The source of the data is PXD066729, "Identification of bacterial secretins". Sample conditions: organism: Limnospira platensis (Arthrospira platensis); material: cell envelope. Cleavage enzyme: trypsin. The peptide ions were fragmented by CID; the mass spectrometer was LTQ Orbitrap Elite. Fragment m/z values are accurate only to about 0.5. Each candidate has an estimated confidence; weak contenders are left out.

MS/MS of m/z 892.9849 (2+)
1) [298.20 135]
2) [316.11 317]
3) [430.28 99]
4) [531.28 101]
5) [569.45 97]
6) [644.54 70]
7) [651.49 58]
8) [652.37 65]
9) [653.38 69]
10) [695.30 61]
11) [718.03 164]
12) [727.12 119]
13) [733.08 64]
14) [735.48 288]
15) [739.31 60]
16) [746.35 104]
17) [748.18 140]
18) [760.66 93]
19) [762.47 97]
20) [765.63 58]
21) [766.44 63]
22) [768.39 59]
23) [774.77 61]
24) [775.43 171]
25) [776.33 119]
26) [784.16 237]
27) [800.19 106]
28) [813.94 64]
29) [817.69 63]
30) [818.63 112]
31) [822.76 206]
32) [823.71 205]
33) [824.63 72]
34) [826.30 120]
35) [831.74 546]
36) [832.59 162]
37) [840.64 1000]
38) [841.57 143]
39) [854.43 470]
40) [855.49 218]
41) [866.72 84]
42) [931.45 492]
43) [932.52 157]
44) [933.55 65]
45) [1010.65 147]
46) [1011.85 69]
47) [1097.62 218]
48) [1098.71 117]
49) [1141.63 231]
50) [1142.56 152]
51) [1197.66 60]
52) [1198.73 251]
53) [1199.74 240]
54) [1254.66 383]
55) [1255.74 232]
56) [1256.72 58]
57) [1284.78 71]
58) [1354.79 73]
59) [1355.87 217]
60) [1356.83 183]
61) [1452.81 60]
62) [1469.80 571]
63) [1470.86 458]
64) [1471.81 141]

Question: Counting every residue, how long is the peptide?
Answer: It contains 18 residues.

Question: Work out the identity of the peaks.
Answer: y_3 316.11 | y_4 430.28 | y_5 531.28 | y_6 644.54 | y_8 854.43 | y_9 1010.65 | y_10 1097.62 | y_11 1198.73 | y_13 1354.79 | b_9 775.43 | b_10 931.45 | b_12 1141.63 | b_13 1254.66 | b_14 1355.87 | b_15 1469.80 | b_15++ 735.48 | b_16++ 784.16 | b_17++ 840.64 | y_3-H2O 298.20 | b_15-NH3 1452.81 | y_8 13C 855.49 | b_10 13C 932.52 | y_9 13C 1011.85 | y_10 13C 1098.71 | b_12 13C 1142.56 | y_11 13C 1199.74 | b_13 13C 1255.74 | b_14 13C 1356.83 | b_15 13C 1470.86

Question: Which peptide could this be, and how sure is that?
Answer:
  GQSTGGVTSRPIITNPLS	99%